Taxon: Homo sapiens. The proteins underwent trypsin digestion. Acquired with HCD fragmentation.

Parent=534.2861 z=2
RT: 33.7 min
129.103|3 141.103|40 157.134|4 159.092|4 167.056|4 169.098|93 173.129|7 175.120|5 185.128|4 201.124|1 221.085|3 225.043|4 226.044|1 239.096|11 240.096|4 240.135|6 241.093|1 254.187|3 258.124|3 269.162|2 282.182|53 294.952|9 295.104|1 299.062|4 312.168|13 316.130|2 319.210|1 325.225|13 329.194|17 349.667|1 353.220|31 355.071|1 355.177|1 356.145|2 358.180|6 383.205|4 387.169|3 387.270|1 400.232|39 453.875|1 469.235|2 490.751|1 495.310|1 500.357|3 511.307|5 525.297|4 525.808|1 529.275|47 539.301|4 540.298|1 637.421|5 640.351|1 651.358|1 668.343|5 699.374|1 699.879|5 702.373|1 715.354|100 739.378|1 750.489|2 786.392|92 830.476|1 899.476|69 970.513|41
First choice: PALAWEAPGR
Confidence in the match: 99%
Mods: none
Molecular formula: C49H74N14O13
Intensity explained: 88%
Cleavages seen: 8 of 9
Measured neutral mass: 1066.558 Da
Stretches of unproven order: P8-G9
Peaks accounted for:
  175.120 y(1)
  329.194 y(3)
  400.232 y(4)
  529.275 y(5)
  715.354 y(6)
  358.180 y(6)^2
  786.392 y(7)
  899.476 y(8)
  970.513 y(9)
  169.098 b(2)
  282.182 b(3)
  353.220 b(4)
  539.301 b(5)
  668.343 b(6)
  739.378 b(7)
  312.168 y(3)-NH3
  383.205 y(4)-NH3
  349.667 y(6)-NH3^2
  141.103 a(2)
  254.187 a(3)
  325.225 a(4)
  511.307 a(5)
  640.351 a(6)
  157.134 internal AL-CO
  185.128 internal AL
  258.124 internal AW
  316.130 internal WE
  387.169 internal AWE
  159.092 immonium W